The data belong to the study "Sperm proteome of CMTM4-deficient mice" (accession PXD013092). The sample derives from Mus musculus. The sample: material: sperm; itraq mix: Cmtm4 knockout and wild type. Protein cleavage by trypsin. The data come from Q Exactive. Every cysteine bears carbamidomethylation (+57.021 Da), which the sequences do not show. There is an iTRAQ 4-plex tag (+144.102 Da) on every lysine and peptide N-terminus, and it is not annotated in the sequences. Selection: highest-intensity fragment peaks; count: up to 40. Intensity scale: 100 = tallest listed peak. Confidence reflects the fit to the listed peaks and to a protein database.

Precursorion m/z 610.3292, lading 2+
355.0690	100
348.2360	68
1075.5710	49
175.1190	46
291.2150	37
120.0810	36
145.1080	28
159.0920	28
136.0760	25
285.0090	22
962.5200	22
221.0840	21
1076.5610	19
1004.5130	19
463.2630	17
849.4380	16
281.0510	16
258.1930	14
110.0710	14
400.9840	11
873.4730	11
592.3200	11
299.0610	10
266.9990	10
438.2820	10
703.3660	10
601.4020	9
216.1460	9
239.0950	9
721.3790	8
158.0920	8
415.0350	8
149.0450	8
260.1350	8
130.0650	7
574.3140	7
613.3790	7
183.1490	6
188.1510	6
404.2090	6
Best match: AMGIGWWVR
How sure: 0.99
Modified residues: only the fixed ones | Chemical formula: C55[13C]3H86N15[15N]O11S | Calculated monoisotopic mass: 1218.6454 Da | Mass error: -1.2 ppm | Matched intensity: 23% | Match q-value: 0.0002 | Protein match: DmX-like protein 2 (Dmxl2, Q8BPN8) | Location: 1631-1639 | Neutral mass: 1218.644 Da | Order not fixed by the main ion series: W6-V8
Ion assignments: y1 at 175.12 | whole tag at 145.11 | immonium W at 159.09 | y8 at 1004.51 | y7 at 873.47 | y5 at 703.37 | b1 at 216.15 | y1-NH3 at 158.09 | b5 at 574.31 | a1 at 188.15 | b3 at 404.21